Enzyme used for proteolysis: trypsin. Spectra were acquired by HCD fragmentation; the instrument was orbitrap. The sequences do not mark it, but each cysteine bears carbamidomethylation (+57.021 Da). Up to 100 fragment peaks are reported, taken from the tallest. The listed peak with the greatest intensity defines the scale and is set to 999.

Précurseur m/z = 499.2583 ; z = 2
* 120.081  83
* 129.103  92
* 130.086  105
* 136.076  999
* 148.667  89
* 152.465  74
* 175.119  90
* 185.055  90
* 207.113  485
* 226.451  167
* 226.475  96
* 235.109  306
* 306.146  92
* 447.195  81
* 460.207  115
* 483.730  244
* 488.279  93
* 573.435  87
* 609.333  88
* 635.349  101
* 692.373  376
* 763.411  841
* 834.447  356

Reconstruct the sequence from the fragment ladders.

The neutral mass is 996.502 Da for the 2+ precursor at m/z 499.2583.

y ions, from the C-terminus, starting at water plus a proton (19.018):
y1 175.119: +156.101 = R
y? 488.279: +313.160 = residues left unassigned
y? 635.349: +147.070 = F
y? 692.373: +57.024 = G
y? 763.411: +71.038 = A
y? 834.447: +71.036 = A
The last y ion falls 163.06 short of MH+, which corresponds to Y

From a start of one proton (1.007), the b ions read from the N-terminal end:
b2 235.109: +234.102 = tentatively A + Y, or F + S, or H + P, order unknown
b3 306.146: +71.037 = A

Combined: YAAGF(313.160 Da)R. These steps give only the mass of each gap.

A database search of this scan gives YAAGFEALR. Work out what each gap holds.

313.160 = EAL (calculated 313.164)
Whole peptide: calculated 996.503 Da, measured 996.502.

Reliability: very strong
Fragment assignments: 120.081: imm(F), 136.076: imm(Y), 175.119: y1, 207.113: a2, 235.109: b2, 306.146: b3, 488.279: y4, 635.349: y5, 692.373: y6, 763.411: y7, 834.447: y8